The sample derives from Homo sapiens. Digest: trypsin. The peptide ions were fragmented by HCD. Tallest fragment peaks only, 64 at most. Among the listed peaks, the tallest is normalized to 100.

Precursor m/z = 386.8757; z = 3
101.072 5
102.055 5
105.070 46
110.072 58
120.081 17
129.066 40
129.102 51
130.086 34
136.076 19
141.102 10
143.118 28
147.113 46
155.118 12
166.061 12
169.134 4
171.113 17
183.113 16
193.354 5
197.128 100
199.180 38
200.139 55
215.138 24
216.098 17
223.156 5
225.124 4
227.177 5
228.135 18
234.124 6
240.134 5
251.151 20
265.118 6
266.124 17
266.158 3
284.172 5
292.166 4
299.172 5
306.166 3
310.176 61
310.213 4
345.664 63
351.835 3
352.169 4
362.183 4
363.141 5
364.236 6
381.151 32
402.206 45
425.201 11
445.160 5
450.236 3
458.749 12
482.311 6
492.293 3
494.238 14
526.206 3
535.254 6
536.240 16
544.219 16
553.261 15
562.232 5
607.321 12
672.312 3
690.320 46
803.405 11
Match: EIIIHQN[+0.9840]YK
Certainty: confident, 98%
Alternative assignments: none close
Bond coverage: 7 of 8; Source protein: Plasma kallikrein (KLKB1, P03952); Species: Homo sapiens; Measured neutral mass: 1157.605 Da; Order not fixed by the main ion series: E1-I2
Peak labels:
101.072 5 imm(Q)
102.055 5 a1
105.070 46 ?
110.072 58 imm(H)
120.081 17 ?
129.066 40 ?
129.102 51 y1-H2O
130.086 34 y1-NH3
136.076 19 imm(Y)
141.102 10 ?
143.118 28 ?
147.113 46 y1
155.118 12 ?
166.061 12 ?
169.134 4 ?
171.113 17 ?
183.113 16 ?
193.354 5 ?
197.128 100 ?
199.180 38 internal II-CO
200.139 55 ?
215.138 24 a2
216.098 17 ?
223.156 5 internal IH-CO
225.124 4 b2-H2O
227.177 5 internal II
228.135 18 ?
234.124 6 ?
240.134 5 ?
251.151 20 internal IH
265.118 6 ?
266.124 17 internal HQ
266.158 3 ?
284.172 5 ?
292.166 4 y2-H2O
299.172 5 ?
306.166 3 y7 3+
310.176 61 y2
310.213 4 ?
345.664 63 y5 2+
351.835 3 ?
352.169 4 ?
362.183 4 ?
363.141 5 ?
364.236 6 internal IIH
381.151 32 internal HQN[+0.9840]
402.206 45 y6 2+
425.201 11 y3
445.160 5 ?
450.236 3 y7-NH3 2+
458.749 12 y7 2+
482.311 6 ?
492.293 3 internal IIHQ
494.238 14 internal IHQN[+0.9840]
526.206 3 ?
535.254 6 y4-H2O
536.240 16 y4-NH3
544.219 16 ?
553.261 15 y4
562.232 5 ?
607.321 12 ?
672.312 3 ?
690.320 46 y5
803.405 11 y6